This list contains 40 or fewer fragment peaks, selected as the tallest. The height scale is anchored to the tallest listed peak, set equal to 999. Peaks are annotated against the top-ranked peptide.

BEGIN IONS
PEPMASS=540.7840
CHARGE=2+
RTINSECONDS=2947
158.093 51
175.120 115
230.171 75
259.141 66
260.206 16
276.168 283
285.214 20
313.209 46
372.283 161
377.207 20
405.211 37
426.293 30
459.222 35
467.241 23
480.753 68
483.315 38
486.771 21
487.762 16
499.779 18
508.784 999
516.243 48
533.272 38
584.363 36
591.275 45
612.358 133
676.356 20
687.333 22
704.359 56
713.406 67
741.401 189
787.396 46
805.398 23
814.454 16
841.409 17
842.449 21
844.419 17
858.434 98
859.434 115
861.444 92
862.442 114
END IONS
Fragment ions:
  175.120 y1 +R
  276.168 y2 +T
  405.211 y3 +E
  591.275 y5 +GE
  704.359 y6 +I
  377.207 b1 +(tmt)-M(ox)
  676.356 b4 +IGE
  805.398 b5 +E
  158.093 y1-NH3
  259.141 y2-NH3
  516.243 y4-H2O
  687.333 y6-NH3
  426.293 b2-CH4SO
  483.315 b3-CH4SO
  612.358 b4-CH4SO
  741.401 b5-CH4SO
  787.396 b5-H2O
  842.449 b6-CH4SO
  508.784 p-CH4SO(2+)
  230.171 whole tag
Leading candidate: (tmt)-M(ox)IGEETR
Estimated confidence: secure, 99%
Modifications: a TMT 6/10/11-plex tag on the N-terminus and oxidation on M1
Chemical formula: C41[13C]4H78N11[15N]O16S
Intensity explained: 69%
Cleavages seen: 5 of 6
Protein: Glutamate mutase epsilon subunit (glmE, B8FVK4)
Species: Desulfitobacterium hafniense
Stretches of unproven order: G3-E4

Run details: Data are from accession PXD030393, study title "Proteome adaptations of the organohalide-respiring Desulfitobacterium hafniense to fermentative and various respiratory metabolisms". The sample was taken from Desulfitobacterium hafniense DCB-2. Recorded for this sample: strain: DCB-2; material: cells; extract: OFF-Gel peptide fraction; fraction: 02. Proteins were digested with trypsin. Instrument = Orbitrap Fusion Lumos; fragmentation = HCD.